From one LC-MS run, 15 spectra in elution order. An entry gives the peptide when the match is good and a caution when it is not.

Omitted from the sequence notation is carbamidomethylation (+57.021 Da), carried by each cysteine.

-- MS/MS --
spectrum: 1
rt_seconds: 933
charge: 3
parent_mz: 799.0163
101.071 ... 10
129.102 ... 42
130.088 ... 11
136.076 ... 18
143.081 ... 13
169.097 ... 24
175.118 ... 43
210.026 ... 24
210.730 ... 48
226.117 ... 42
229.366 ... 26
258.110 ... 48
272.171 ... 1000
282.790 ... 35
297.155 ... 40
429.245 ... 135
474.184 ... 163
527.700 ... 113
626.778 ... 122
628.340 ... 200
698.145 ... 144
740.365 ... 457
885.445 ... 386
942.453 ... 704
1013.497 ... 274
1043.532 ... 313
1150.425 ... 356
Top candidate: AADTDSGSDSSSSAAAAGGAEGALDPR selected as M+1 (confidence 90%)
Modified residues: none; Bond coverage: 9 of 26; Source protein: Uncharacterized protein (CHLRE_09g395880v5, A0A2K3DEJ5); Precursor neutral mass: 2394.027 Da (M+1 peak)
Assignments: 143.08 b2 | 175.12 y1 | 258.11 b3 | 272.17 y2 | 474.18 b5 | 628.34 y6 | 740.37 y7-NH3 | 885.45 y9 | 942.45 y10 | 1013.50 y11 | 1150.43 b13-H2O

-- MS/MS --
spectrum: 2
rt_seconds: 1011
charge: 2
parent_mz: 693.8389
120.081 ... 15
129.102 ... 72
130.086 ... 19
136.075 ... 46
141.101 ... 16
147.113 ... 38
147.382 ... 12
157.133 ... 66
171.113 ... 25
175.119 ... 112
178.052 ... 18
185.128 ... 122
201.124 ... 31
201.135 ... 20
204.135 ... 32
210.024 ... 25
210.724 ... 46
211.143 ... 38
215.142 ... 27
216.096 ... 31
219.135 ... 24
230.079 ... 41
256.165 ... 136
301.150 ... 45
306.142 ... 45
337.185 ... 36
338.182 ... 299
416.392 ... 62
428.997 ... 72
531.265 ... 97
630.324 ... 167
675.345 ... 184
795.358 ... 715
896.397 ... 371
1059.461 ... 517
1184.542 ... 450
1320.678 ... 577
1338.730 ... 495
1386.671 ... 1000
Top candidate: LAAAYTPSSADYR selected as M+1 (confidence 99%)
Modified residues: none; Bond coverage: 7 of 12; Source protein: Nucleoporin Nup54 alpha-helical domain-containing protein (CHLRE_12g542950v5, A0A2K3D6R8); Precursor neutral mass: 1385.663 Da (M+1 peak)
Assignments: 136.08 immonium Y | 157.13 a2 | 175.12 y1 | 185.13 b2 | 256.17 b3 | 306.14 int(AAY) | 338.18 y2 | 795.36 y7 | 896.40 y8 | 1059.46 y9

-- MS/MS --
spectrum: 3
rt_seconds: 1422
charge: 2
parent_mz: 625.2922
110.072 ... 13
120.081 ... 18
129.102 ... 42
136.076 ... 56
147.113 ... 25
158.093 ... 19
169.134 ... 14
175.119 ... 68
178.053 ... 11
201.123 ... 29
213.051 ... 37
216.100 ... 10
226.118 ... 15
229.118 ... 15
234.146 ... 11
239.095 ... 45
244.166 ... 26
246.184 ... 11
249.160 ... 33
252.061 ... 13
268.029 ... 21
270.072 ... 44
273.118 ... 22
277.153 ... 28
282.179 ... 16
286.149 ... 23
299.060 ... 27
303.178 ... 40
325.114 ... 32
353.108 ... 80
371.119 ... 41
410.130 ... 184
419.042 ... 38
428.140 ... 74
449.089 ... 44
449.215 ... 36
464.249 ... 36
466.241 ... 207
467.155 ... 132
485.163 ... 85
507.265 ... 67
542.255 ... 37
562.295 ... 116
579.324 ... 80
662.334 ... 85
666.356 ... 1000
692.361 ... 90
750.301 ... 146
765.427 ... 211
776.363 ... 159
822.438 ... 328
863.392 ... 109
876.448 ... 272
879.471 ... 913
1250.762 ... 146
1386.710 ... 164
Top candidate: DN[-17.0265]GTGGVSIYGAR (confidence 70%)
Precursor neutral mass: 1248.570 Da
Assignments: 136.08 immonium Y | 158.09 y1-NH3 | 175.12 y1 | 201.12 int(SI) | 213.05 b2 | 216.10 int(GTG) | 249.16 int(IY-CO) | 252.06 b3-H2O | 270.07 b3 | 273.12 int(GTGG) | 277.15 int(IY) | 286.15 y3-NH3 | 303.18 y3 | 353.11 b4-H2O | 371.12 b4 | 410.13 b5-H2O | 428.14 b5 | 449.22 y4-NH3 | 466.24 y4 | 467.16 b6-H2O | 485.16 b6 | 562.30 y5-NH3 | 579.32 y5 | 666.36 y6 | 765.43 y7 | 879.47 y9

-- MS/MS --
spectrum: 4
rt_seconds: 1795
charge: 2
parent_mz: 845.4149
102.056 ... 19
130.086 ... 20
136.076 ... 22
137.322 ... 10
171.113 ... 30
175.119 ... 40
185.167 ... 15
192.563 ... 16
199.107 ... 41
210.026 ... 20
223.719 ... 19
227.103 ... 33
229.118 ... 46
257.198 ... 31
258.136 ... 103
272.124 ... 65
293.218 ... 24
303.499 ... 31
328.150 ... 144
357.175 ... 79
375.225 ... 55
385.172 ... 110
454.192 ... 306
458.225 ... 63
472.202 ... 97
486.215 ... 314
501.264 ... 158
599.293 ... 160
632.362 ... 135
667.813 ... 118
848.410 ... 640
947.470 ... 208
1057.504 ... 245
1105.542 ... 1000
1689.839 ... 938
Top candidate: [+27.9949]-GLEGSLSADEAKEVEK (confidence 85%)
Modified residues: formylation on the N-terminus; Mass error: +2.8 ppm; Bond coverage: 8 of 15; Source protein: Uncharacterized protein (CHLRE_07g338050v5, A8JCE9); Precursor neutral mass: 1688.815 Da
Assignments: 102.06 immonium E | 130.09 y1-NH3 | 171.11 a2 | 199.11 b2 | 229.12 int(EV) | 328.15 b3 | 357.18 a4 | 375.23 y3 | 385.17 b4 | 454.19 b5-H2O | 458.23 int(EAKE) | 472.20 b5 | 632.36 y5 | 947.47 y8 | 1105.54 y10

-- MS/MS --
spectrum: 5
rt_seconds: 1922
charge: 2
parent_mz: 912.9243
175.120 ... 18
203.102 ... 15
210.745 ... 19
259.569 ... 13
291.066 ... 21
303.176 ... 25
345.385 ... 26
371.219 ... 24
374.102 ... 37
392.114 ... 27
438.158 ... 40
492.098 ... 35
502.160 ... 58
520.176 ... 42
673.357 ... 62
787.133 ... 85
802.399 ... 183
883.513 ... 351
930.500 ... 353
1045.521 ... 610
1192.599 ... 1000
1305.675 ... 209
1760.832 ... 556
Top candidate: [+27.9949]-M[+15.9949]DTQLFDKEEQLQR (confidence 90%)
Modified residues: formylation on the N-terminus and oxidation on M1; Mass error: -1.1 ppm; Bond coverage: 10 of 13; Source protein: Sigma 54 modulation/S30EA ribosomal protein C-terminal domain-containing protein (CHLRE_05g237450v5, A0A2K3DSW0); Precursor neutral mass: 1823.834 Da
Assignments: 175.12 y1 | 291.07 b2 | 303.18 y2 | 374.10 b3-H2O | 392.11 b3 | 502.16 b4-H2O | 520.18 b4 | 673.36 y5 | 802.40 y6 | 930.50 y7 | 1045.52 y8 | 1192.60 y9 | 1305.68 y10

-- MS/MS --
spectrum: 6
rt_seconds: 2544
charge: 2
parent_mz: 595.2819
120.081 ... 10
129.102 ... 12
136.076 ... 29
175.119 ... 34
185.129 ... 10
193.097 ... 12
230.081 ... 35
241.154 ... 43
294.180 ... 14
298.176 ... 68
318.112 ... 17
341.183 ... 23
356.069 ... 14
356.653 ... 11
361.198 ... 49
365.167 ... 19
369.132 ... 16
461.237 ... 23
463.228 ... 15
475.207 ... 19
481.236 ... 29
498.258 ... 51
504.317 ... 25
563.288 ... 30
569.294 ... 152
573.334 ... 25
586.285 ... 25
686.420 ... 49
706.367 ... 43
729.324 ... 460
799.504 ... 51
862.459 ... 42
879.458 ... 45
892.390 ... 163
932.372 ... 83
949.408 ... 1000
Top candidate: [+27.9949]-IVGYCAHWR (confidence 85%)
Modified residues: formylation on the N-terminus; Mass error: -0.5 ppm; Bond coverage: 7 of 8; Source protein: Citrate synthase (CHLRE_03g149100v5, A0A2K3DVJ7); Precursor neutral mass: 1188.549 Da
Assignments: 136.08 immonium Y | 175.12 y1 | 241.15 b2 | 298.18 b3 | 356.65 y5-NH3²⁺ | 361.20 y2 | 365.17 y5²⁺ | 369.13 int(CAH) | 461.24 b4 | 475.21 y7²⁺ | 498.26 y3 | 569.29 y4 | 729.32 y5 | 892.39 y6 | 949.41 y7

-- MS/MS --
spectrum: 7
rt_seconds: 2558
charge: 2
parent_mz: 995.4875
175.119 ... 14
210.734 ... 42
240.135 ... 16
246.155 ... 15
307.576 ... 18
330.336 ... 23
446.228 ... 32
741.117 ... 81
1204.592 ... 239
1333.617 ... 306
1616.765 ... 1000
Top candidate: VLCPSVEANEITTEAEAR selected as M+1 (confidence 90%)
Modified residues: only the fixed ones; Bond coverage: 6 of 17; Source protein: Phytanoyl-CoA dioxygenase (CHLRE_07g320900v5, A0A2K3DJ17); Precursor neutral mass: 1988.960 Da (M+1 peak)
Assignments: 175.12 y1 | 246.16 y2 | 446.23 y4 | 1204.59 y11 | 1333.62 y12 | 1616.77 y15

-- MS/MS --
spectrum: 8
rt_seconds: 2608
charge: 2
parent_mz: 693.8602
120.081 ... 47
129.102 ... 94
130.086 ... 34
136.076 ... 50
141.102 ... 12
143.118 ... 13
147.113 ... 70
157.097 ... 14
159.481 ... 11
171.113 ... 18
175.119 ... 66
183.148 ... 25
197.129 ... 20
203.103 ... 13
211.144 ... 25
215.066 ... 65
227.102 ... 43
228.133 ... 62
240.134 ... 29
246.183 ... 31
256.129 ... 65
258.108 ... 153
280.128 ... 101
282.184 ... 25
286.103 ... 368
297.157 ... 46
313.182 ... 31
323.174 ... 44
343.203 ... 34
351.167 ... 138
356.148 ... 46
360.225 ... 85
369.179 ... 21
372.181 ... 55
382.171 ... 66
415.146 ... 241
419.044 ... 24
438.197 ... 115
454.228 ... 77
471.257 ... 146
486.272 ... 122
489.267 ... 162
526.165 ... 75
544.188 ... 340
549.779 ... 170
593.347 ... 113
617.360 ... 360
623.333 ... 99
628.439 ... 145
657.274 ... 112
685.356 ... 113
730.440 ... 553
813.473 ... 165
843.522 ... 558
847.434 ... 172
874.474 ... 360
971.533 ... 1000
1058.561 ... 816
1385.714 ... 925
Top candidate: [+27.9949]-ADAEELLKENVK (confidence 90%)
Modified residues: formylation on the N-terminus; Mass error: +1.5 ppm; Bond coverage: 10 of 11; Precursor neutral mass: 1385.706 Da
Assignments: 129.10 y1-H2O | 130.09 y1-NH3 | 147.11 y1 | 215.07 b2 | 246.18 y2 | 258.11 a3 | 286.10 b3 | 343.20 y3-NH3 | 360.23 y3 | 415.15 b4 | 471.26 y4-H2O | 489.27 y4 | 544.19 b5 | 617.36 y5 | 657.27 b6 | 730.44 y6 | 843.52 y7

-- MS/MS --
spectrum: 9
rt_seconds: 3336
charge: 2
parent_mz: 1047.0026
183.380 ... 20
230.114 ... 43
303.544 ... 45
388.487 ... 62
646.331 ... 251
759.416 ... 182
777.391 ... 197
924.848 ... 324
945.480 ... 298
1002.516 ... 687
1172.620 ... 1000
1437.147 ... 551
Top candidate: TGAM[+15.9949]NSGDGIAVGWLGHASFK selected as M+1 (confidence 90%)
Modified residues: oxidation on M4; Bond coverage: 5 of 20; Source protein: Photosystem II CP47 reaction center protein (psbB, P37255); Precursor neutral mass: 2091.991 Da (M+1 peak)
Assignments: 230.11 b3 | 646.33 y6 | 759.42 y7 | 1002.52 y9 | 1172.62 y11

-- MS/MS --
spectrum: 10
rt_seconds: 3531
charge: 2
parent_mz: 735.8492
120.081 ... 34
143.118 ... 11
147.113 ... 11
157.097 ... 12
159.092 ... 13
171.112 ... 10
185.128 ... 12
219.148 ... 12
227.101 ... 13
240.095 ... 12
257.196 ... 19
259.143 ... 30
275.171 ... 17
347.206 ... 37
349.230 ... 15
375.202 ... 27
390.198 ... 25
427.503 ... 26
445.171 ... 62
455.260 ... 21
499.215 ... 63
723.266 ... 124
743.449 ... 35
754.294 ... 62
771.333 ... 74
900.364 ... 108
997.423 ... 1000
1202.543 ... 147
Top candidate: VGLGFPEW[+31.9898]YDAGK (confidence 90%)
Modified residues: dioxidation on W8; Mass error: +0.8 ppm; Bond coverage: 7 of 12; Precursor neutral mass: 1469.684 Da
Assignments: 120.08 immonium F | 143.12 int(GL-CO) | 147.11 y1 | 157.10 b2 | 159.09 immonium W | 171.11 int(GL) | 227.10 int(PE) | 275.17 y3 | 375.20 int(GLGF) | 390.20 y4 | 445.17 int(PEW[+31.9898]) | 499.22 y8²⁺ | 771.33 y6 | 900.36 y7 | 997.42 y8

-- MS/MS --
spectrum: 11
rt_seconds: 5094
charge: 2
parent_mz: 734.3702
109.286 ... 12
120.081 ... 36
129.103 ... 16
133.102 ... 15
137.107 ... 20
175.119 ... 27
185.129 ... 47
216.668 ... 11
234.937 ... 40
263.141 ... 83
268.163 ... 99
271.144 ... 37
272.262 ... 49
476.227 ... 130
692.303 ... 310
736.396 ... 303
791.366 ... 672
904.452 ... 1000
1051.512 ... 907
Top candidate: ALTMFLVTDD[-18.0106]GFR (confidence 85%)
Modified residues: dehydration on D10; Mass error: +2.1 ppm; Bond coverage: 7 of 12; Source protein: FAS1 domain-containing protein (CHLRE_09g394200v5, A0A2K3DDA0); Precursor neutral mass: 1466.726 Da
Assignments: 120.08 immonium F | 175.12 y1 | 185.13 b2 | 268.16 b3-H2O | 476.23 y4 | 692.30 y6 | 791.37 y7 | 904.45 y8 | 1051.51 y9

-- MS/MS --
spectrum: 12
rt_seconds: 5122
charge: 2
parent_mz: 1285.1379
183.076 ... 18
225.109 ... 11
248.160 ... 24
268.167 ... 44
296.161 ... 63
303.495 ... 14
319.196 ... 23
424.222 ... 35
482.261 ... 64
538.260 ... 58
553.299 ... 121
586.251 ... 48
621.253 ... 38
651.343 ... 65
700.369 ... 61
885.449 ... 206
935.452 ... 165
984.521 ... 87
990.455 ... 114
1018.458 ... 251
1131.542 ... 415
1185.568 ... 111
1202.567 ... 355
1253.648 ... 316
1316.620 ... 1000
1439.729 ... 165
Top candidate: [+27.9949]-GPIQNLDDHLANPTAVNAFAYATK (confidence 85%)
Modified residues: formylation on the N-terminus; Mass error: +0.1 ppm; Bond coverage: 16 of 23; Precursor neutral mass: 2568.261 Da
Assignments: 183.08 b2 | 248.16 y2 | 268.17 a3 | 296.16 b3 | 319.20 y3 | 424.22 b4 | 482.26 y4 | 538.26 b5 | 553.30 y5 | 651.34 b6 | 700.37 y6 | 885.45 y8 | 935.45 b18²⁺ | 984.52 y9 | 1018.46 b9 | 1131.54 b10 | 1185.57 b11-NH3 | 1202.57 b11 | 1253.65 y12 | 1316.62 b12

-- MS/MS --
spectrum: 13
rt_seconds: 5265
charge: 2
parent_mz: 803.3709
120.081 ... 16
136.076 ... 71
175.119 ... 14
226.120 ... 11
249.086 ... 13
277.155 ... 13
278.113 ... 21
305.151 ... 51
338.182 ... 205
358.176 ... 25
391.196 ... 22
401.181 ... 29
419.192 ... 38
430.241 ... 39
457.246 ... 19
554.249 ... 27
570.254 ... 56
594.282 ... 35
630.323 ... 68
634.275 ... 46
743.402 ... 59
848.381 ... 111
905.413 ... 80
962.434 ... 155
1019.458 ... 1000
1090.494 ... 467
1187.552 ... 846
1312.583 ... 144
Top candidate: [+27.9949]-LYNPAGGGFFTDYR (confidence 70%)
Precursor neutral mass: 1604.727 Da
Assignments: 120.08 immonium F | 136.08 immonium Y | 175.12 y1 | 226.12 int(PAG) | 277.16 a2 | 278.11 int(YN) | 305.15 b2 | 338.18 y2 | 391.20 a3 | 401.18 b3-H2O | 419.19 b3 | 570.25 b5-NH3 | 594.28 y11²⁺ | 905.41 b9 | 962.43 y8 | 1019.46 y9 | 1090.49 y10 | 1187.55 y11

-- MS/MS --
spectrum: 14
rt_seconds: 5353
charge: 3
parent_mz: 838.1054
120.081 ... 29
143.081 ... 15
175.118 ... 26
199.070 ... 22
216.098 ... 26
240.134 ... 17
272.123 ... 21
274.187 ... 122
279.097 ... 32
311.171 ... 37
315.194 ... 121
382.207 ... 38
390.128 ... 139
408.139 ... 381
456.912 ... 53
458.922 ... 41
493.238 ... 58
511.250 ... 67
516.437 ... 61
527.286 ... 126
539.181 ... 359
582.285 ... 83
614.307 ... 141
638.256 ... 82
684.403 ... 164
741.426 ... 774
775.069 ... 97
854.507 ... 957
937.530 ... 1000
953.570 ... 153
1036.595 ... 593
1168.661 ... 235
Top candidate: AAEPAAAATTDAGFVSQVIGPVVDVR (confidence 90%)
Modified residues: none; Mass error: -1.0 ppm; Bond coverage: 11 of 25; Source protein: ATP synthase subunit beta, mitochondrial (ATP2, P38482); Precursor neutral mass: 2511.294 Da
Assignments: 120.08 immonium F | 143.08 b2 | 175.12 y1 | 216.10 int(SQ) | 240.13 int(PAA) | 272.12 b3 | 274.19 y2 | 311.17 int(PAAA) | 382.21 int(PAAAA) | 493.24 b6-H2O | 511.25 b6 | 582.29 b7 | 684.40 y6 | 741.43 y7 | 854.51 y8 | 953.57 y9 | 1168.66 y11

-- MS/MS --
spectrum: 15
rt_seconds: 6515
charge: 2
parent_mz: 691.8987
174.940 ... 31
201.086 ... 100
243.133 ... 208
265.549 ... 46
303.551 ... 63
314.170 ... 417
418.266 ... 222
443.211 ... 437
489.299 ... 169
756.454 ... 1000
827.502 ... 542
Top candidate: [+27.9949]-TLAELAGPLAASLK (confidence 90%)
Modified residues: formylation on the N-terminus; Mass error: +0.8 ppm; Bond coverage: 7 of 13; Source protein: Uncharacterized protein (CHLRE_09g415550v5, A8J4Z4); Precursor neutral mass: 1381.783 Da
Assignments: 201.09 int(AE) | 243.13 b2 | 314.17 b3 | 418.27 y4 | 443.21 b4 | 489.30 y5 | 756.45 y8 | 827.50 y9

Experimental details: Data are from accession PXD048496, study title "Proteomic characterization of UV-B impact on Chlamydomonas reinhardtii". Taxon: Chlamydomonas reinhardtii. Proteins were digested with trypsin. Data acquired on Q Exactive HF.